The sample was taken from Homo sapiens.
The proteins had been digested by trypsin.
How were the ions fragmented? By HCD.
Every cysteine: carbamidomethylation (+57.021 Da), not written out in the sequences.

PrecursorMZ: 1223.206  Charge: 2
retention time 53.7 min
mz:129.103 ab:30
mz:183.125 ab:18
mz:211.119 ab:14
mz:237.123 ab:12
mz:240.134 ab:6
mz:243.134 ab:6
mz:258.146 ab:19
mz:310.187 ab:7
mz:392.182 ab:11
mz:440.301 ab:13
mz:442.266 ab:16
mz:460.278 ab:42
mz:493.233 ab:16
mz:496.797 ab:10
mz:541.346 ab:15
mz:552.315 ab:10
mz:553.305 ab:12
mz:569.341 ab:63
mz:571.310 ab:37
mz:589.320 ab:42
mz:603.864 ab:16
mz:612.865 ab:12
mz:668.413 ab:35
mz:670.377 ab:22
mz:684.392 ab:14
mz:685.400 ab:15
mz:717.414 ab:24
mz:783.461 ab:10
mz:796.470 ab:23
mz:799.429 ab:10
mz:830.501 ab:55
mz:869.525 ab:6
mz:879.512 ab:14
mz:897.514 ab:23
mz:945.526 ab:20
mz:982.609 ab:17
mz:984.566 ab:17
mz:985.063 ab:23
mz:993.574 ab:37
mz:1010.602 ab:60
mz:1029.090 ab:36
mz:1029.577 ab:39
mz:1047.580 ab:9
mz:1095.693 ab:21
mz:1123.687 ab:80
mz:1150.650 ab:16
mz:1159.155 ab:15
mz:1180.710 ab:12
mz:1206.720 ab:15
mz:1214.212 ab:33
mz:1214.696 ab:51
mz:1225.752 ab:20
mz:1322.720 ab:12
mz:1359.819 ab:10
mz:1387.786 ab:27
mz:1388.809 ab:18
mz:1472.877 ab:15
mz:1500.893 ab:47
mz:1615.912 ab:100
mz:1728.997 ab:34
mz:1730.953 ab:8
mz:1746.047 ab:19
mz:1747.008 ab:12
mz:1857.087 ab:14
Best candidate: RAVIEVQTLITYIDLKEALEK
Match probability: 0.99
Modifications: none
Theoretical neutral mass: 2444.3890 Da
Backbone bonds with an ion: 15 of 20
Source protein: BAG family molecular chaperone regulator 5 (BAG5, Q9UL15)
Residues: 334-354
Peak annotations: {"1615.912": "b14", "1123.687": "b10", "569.341": "b5", "1010.602": "b9", "830.501": "y7", "1214.696": "p-NH3²⁺", "1500.893": "b13", "460.278": "y4", "589.320": "y5", "993.574": "b17²⁺", "571.310": "y5-H2O", "1029.090": "b18²⁺", "668.413": "b6", "1728.997": "b15", "1214.212": "p-H2O²⁺", "129.103": "y1-H2O", "1387.786": "b12", "717.414": "y6", "985.063": "b17-NH3²⁺", "897.514": "b8", "796.470": "b7", "1095.693": "a10", "945.526": "y8", "258.146": "y2-H2O", "984.566": "b17-H2O²⁺", "982.609": "a9", "603.864": "b11-H2O²⁺", "493.233": "internal-TYID", "442.266": "y4-H2O", "541.346": "a5", "1206.720": "b11-H2O", "685.400": "b12-H2O²⁺", "211.119": "b2-NH3", "1857.087": "b16", "879.512": "b8-H2O", "440.301": "b4", "1322.720": "y11", "612.865": "b11²⁺", "392.182": "internal-YID", "552.315": "b5-NH3", "310.187": "b3-NH3", "243.134": "internal-IE", "869.525": "a8"}